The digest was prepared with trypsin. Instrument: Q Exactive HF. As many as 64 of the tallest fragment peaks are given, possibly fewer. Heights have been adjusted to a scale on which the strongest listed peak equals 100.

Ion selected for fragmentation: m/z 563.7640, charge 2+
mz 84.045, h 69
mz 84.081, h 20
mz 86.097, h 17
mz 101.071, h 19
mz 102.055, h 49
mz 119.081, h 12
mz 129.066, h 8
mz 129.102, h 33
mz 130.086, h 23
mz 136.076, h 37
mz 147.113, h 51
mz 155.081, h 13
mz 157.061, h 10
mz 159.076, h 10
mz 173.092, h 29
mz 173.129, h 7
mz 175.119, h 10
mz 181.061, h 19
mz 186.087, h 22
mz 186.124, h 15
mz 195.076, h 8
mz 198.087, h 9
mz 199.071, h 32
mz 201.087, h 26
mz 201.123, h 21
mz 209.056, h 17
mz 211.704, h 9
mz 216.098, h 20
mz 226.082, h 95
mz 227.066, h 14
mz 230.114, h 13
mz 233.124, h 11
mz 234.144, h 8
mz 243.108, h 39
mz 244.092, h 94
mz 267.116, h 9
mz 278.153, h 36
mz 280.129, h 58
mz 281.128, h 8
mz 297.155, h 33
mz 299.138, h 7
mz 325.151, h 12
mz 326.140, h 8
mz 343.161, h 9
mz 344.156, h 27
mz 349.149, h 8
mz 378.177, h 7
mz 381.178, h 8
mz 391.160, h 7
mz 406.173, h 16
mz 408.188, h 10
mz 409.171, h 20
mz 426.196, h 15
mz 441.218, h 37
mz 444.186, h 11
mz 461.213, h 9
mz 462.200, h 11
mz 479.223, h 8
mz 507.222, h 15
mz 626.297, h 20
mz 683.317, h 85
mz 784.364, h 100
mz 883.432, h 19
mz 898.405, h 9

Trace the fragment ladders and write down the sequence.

At charge 2+, a precursor m/z of 563.7640 gives a neutral mass of 1125.513 Da.

y ions read from the C-terminal end; the starting point is water plus a proton (19.018):
y1 147.113: +128.095 = K
y2 278.153: +131.040 = M
y3 441.218: +163.065 = Y
y5 626.297: +185.079 = tentatively A + N, or G + Q, order unknown
y6 683.317: +57.020 = G
y7 784.364: +101.047 = T
y8 883.432: +99.068 = V
Delta mass, final y ion to intact peptide (MH+): 243.09 = tentatively D + Q, or E + N, or G + W, order unknown

b ladder, starting at 1.007 for a proton, read from the N-terminus:
b2 244.092: +243.085 = tentatively D + Q, or E + N, or G + W, order unknown
b3 343.161: +99.069 = V

Sequence with mass gaps: [243.085 Da]VTG[185.079 Da]YMK.

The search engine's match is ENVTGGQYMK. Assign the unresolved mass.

243.085 = EN (calculated 243.086)
185.079 = GQ (calculated 185.080)
Peptide mass: 1125.512 Da (calculated).

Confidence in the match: 99%
What each peak is: {"84.045": "imm E-H2O", "84.081": "imm K-NH3", "101.071": "imm Q", "102.055": "a1", "129.102": "y1-H2O", "130.086": "y1-NH3", "136.076": "imm Y", "147.113": "y1", "159.076": "internal-TG", "173.129": "internal-VT-CO", "186.087": "internal-GQ", "201.123": "internal-VT", "216.098": "a2", "226.082": "b2-H2O", "227.066": "b2-NH3", "243.108": "internal-GGQ", "244.092": "b2", "278.153": "y2", "325.151": "b3-H2O", "343.161": "b3", "344.156": "internal-TGGQ", "349.149": "internal-GQY", "406.173": "internal-GGQY", "426.196": "b4-H2O", "441.218": "y3", "626.297": "y5", "683.317": "y6", "784.364": "y7", "883.432": "y8"}